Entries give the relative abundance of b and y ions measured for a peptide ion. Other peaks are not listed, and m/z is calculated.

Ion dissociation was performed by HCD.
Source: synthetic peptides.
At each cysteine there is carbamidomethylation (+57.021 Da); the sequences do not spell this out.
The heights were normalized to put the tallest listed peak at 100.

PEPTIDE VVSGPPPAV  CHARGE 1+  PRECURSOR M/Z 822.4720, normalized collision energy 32
199.144 : 3 [b2]
286.176 : 13 [y3]
343.198 : 3 [b4]
383.229 : 88 [y4]
440.250 : 6 [b5]
480.282 : 100 [y5]
537.303 : 18 [y6]
624.335 : 6 [y7]
705.393 : 4 [b8]

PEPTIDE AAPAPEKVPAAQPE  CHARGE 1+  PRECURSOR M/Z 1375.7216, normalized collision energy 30
240.134 : 6 [b3]
245.113 : 3 [y2]
311.171 : 2 [b4]
373.172 : 1 [y3]
408.224 : 2 [b5]
537.267 : 2 [b6]
612.299 : 22 [y6]
665.362 : 12 [b7]
711.367 : 5 [y7]
764.430 : 100 [b8]
839.462 : 5 [y8]
861.483 : 10 [b9]
932.520 : 6 [b10]
1003.557 : 10 [b11]
1065.557 : 11 [y10]
1131.616 : 26 [b12]
1233.647 : 10 [y12]

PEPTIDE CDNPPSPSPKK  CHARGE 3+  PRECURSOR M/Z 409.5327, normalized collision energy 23
147.113 : 6 [y1]
186.634 : 1 [y3++]
275.208 : 2 [y2]
276.065 : 25 [b2]
278.676 : 57 [y5++]
322.192 : 2 [y6++]
370.719 : 10 [y7++]
372.261 : 25 [y3]
390.108 : 43 [b3]
419.245 : 54 [y8++]
459.293 : 14 [y4]
476.267 : 15 [y9++]
487.161 : 61 [b4]
533.780 : 5 [y10++]
540.743 : 2 [b10++]
556.345 : 100 [y5]
584.213 : 10 [b5]
643.377 : 27 [y6]
671.245 : 13 [b6]
740.430 : 13 [y7]

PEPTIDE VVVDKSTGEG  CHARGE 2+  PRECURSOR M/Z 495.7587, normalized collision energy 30
199.144 : 50 [b2]
262.103 : 1 [y3]
298.213 : 2 [b3]
396.690 : 2 [y8++]
446.225 : 2 [y9++]
450.183 : 3 [y5]
458.243 : 3 [b9++]
578.278 : 8 [y6]
693.305 : 21 [y7]
792.373 : 100 [y8]
891.442 : 11 [y9]

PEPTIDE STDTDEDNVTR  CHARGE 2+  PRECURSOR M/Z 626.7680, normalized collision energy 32
175.119 : 12 [y1]
189.087 : 52 [b2]
276.167 : 23 [y2]
304.114 : 12 [b3]
375.235 : 8 [y3]
405.162 : 6 [b4]
475.215 : 2 [y8++]
489.278 : 27 [y4]
520.189 : 3 [b5]
604.305 : 35 [y5]
733.348 : 55 [y6]
848.374 : 72 [y7]
949.422 : 64 [y8]
1064.449 : 100 [y9]

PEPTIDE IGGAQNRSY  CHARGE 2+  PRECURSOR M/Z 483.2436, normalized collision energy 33
171.113 : 10 [b2]
182.081 : 7 [y1]
228.134 : 10 [b3]
425.214 : 4 [y3]
539.257 : 7 [y4]
667.316 : 17 [y5]
738.353 : 4 [y6]
795.374 : 25 [y7]
852.396 : 100 [y8]

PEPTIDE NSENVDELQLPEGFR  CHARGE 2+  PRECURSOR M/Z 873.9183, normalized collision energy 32
175.119 : 16 [y1]
202.082 : 25 [b2]
322.187 : 3 [y2]
331.125 : 19 [b3]
379.209 : 22 [y3]
445.168 : 15 [b4]
508.251 : 4 [y4]
544.236 : 12 [b5]
605.304 : 100 [y5]
659.263 : 1 [b6]
718.388 : 39 [y6]
788.306 : 3 [b7]
846.447 : 36 [y7]
901.390 : 3 [b8]
959.531 : 26 [y8]
1029.448 : 2 [b9]
1088.573 : 21 [y9]
1203.600 : 57 [y10]
1302.669 : 16 [y11]
1416.712 : 15 [y12]
1545.754 : 2 [y13]

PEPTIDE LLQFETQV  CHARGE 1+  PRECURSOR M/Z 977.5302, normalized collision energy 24
347.193 : 31 [y3]
355.234 : 28 [b3]
476.235 : 30 [y4]
502.302 : 33 [b4]
623.304 : 50 [y5]
631.345 : 80 [b5]
732.393 : 47 [b6]
860.451 : 100 [b7]

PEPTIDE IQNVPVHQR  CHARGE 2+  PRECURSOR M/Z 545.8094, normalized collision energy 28
175.119 : 4 [y1]
242.150 : 29 [b2]
303.178 : 5 [y2]
318.682 : 4 [y5++]
356.193 : 30 [b3]
425.238 : 3 [y7++]
440.236 : 5 [y3]
455.261 : 17 [b4]
489.267 : 13 [y8++]
539.305 : 2 [y4]
636.358 : 100 [y5]
735.426 : 12 [y6]
788.441 : 2 [b7]
849.469 : 57 [y7]
916.500 : 1 [b8]
977.528 : 3 [y8]

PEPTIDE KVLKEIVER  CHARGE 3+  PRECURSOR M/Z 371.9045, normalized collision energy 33
175.119 : 54 [y1]
202.119 : 3 [y3++]
228.171 : 2 [b2]
258.661 : 2 [y4++]
299.700 : 1 [b5++]
304.162 : 39 [y2]
341.255 : 8 [b3]
387.229 : 20 [y6++]
403.230 : 100 [y3]
443.771 : 8 [y7++]
469.350 : 3 [b4]
470.297 : 13 [b8++]
493.306 : 7 [y8++]
516.314 : 61 [y4]
598.392 : 3 [b5]
645.357 : 67 [y5]
773.452 : 32 [y6]
886.536 : 5 [y7]

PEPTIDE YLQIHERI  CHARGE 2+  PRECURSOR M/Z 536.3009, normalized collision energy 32
132.102 : 5 [y1]
277.155 : 24 [b2]
277.656 : 7 [y4++]
288.203 : 9 [y2]
334.198 : 7 [y5++]
398.227 : 13 [y6++]
405.213 : 24 [b3]
417.246 : 18 [y3]
454.769 : 24 [y7++]
470.754 : 6 [b7++]
554.305 : 75 [y4]
667.389 : 67 [y5]
795.447 : 100 [y6]
908.531 : 19 [y7]

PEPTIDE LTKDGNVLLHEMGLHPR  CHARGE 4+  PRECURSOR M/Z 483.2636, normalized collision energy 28
175.119 : 9 [y1]
205.119 : 12 [y3++]
215.139 : 23 [b2]
272.172 : 56 [y2]
290.172 : 1 [y5++]
315.166 : 2 [b6++]
326.164 : 16 [y8+++]
355.692 : 6 [y6++]
363.859 : 11 [y9+++]
364.701 : 6 [b7++]
401.554 : 9 [y10+++]
409.231 : 18 [y3]
420.213 : 7 [y7++]
434.576 : 1 [y11+++]
451.239 : 2 [b12+++]
488.743 : 100 [y8++]
491.598 : 2 [y13+++]
515.282 : 1 [b5]
522.315 : 2 [y4]
529.940 : 11 [y14+++]
545.285 : 70 [y9++]
572.638 : 62 [y15+++]
579.336 : 27 [y5]
601.827 : 46 [y10++]
606.321 : 50 [y16+++]
610.835 : 2 [b11++]
629.325 : 20 [b6]
651.361 : 11 [y11++]
676.356 : 5 [b12++]
704.866 : 16 [b13++]
708.382 : 2 [y12++]
710.377 : 38 [y6]
728.394 : 32 [b7]
736.893 : 13 [y13++]
761.408 : 9 [b14++]
794.407 : 44 [y14++]
839.419 : 41 [y7]
841.478 : 12 [b8]
954.562 : 2 [b9]
976.478 : 11 [y8]
1089.562 : 2 [y9]

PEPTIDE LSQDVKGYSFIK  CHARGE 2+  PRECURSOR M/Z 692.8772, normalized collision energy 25
147.113 : 31 [y1]
201.123 : 4 [b2]
260.197 : 20 [y2]
444.209 : 24 [b4]
494.297 : 14 [y4]
543.277 : 22 [b5]
592.819 : 51 [y10++]
636.335 : 100 [y11++]
657.361 : 4 [y5]
714.382 : 54 [y6]
728.394 : 4 [b7]
842.477 : 57 [y7]
891.457 : 5 [b8]
941.545 : 22 [y8]
978.489 : 13 [b9]
1056.572 : 31 [y9]
1125.557 : 31 [b10]
1184.631 : 6 [y10]
1238.642 : 29 [b11]